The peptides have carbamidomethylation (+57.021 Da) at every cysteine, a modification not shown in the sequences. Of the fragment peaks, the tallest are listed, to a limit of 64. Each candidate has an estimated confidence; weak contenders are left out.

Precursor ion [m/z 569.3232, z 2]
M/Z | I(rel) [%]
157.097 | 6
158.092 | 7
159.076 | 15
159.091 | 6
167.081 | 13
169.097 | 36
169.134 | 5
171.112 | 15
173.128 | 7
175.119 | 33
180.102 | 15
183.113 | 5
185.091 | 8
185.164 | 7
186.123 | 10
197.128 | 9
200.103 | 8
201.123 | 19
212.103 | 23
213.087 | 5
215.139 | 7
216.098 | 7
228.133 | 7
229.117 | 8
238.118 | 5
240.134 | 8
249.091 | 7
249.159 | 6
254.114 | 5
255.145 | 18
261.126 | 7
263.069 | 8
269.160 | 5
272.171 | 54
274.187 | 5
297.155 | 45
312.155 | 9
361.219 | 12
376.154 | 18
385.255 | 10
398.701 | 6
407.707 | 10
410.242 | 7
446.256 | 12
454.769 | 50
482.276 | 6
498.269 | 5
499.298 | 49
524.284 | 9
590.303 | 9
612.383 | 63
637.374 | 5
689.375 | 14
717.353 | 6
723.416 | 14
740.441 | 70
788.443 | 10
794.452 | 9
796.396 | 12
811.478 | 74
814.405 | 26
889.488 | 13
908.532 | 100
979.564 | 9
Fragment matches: {"y8": 908.532, "y7": 811.478, "y6": 740.441, "y5": 612.383, "y2": 272.171, "y8++": 454.769, "y4": 499.298, "internal PAQ": 297.155, "internal AP": 169.097, "y1": 175.119, "b3-H2O": 212.103, "y2-NH3": 255.145, "b2": 159.076, "y6-NH3": 723.416, "y8-NH3++": 446.256, "y3": 385.255, "y9": 979.564, "internal PAQIN": 524.284, "y7-NH3": 794.452, "internal APA": 240.134, "internal AQ": 200.103, "internal PAQI": 410.242, "internal IN": 228.133, "y1-NH3": 158.092, "y4-NH3": 482.276}
Hits:
1. ASAPAQINIPR (99%)
Modified residues: none
Molecular formula: C49H84N16O15
Theoretical neutral mass: 1136.6302 Da
Cleavages seen: 9 of 10
Neutral mass: 1136.632 Da
Order not shown by the fragments: A1-S2

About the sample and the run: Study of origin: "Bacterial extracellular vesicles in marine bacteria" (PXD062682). Survey of bacterial extracellular vesicles (BEVs) in surface waters along a South Pacific Ocean transect, comparing BEV protein cargo with the cellular metaproteome across oceanic provinces (upwelling, transition, gyre, western region). Experimental condition: organism: marine metagenome; setting: surface seawater, about 6 m depth, South Pacific Ocean. Digested with trypsin. Setup: Q Exactive HF, HCD.